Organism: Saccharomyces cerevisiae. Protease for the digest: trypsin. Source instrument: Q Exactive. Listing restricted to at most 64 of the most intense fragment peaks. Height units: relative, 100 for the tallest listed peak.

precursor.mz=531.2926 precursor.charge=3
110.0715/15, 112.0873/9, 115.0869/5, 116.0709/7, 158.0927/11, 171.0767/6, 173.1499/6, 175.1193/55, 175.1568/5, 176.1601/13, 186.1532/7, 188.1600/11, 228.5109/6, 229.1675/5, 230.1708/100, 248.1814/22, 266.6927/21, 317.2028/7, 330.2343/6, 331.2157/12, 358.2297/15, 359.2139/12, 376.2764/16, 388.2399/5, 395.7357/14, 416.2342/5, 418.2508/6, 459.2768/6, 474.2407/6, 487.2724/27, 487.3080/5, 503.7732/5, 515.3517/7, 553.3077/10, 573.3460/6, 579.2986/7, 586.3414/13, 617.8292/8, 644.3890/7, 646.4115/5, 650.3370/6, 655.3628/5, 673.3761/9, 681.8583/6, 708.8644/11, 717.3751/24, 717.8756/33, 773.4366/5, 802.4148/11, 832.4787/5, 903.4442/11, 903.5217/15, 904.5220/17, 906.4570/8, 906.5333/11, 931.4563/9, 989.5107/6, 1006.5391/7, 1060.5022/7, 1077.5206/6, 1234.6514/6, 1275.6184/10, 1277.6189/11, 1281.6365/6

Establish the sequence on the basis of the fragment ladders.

Precursor m/z = 531.2926, charge = 3+, neutral mass = 1590.856 Da.

y ions read from the C-terminal end; the starting point is water plus a proton (19.018):
y1 175.1193: +156.1015 = R
y? 1006.5391: +831.4198 = an unread stretch
y? 1234.6514: +228.1123 = a gap that fits D + L/I, or E + V, or M + P (order open)
From the last y ion to the intact peptide (MH+): 357.21 = Q with the terminal +229.16

b series | from N-terminus | start H+ (1.007):
b1 358.2297: +357.2224 = Q with the terminal +229.16
b2 487.2724: +129.0427 = E
b3 586.3414: +99.0690 = V
b4 673.3761: +87.0347 = S
b5 802.4148: +129.0387 = E
b6 931.4563: +129.0415 = E
b7 1060.5022: +129.0459 = E
Remainder from the last b ion to MH+ minus water: 513.35 = a gap that fits K(+229.16) + R (order open)

The complement of y 175.1193 lies 357.25 from b 1060.5022: K(+229.16)

Peptide: [+229.1629]-QEVSEEEK[+229.1629]R | calculated mass: 1590.862 Da.

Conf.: 99%
Assigned peaks:
imm. R-NH3	112.0873
y1-NH3	158.0927
y1	175.1193
cleaved tag	230.1708
y2^2+	266.6927
a1	330.2343
y3^2+	331.2157
b1	358.2297
y4^2+	395.7357
a2	459.2768
b2	487.2724
y6^2+	503.7732
y2-NH3	515.3517
y7^2+	553.3077
b3	586.3414
y8^2+	617.8292
y3-NH3	644.3890
b4-H2O	655.3628
b4	673.3761
y4-NH3	773.4366
b5	802.4148
b6	931.4563
y6-NH3	989.5107
y6	1006.5391
b7	1060.5022
y8	1234.6514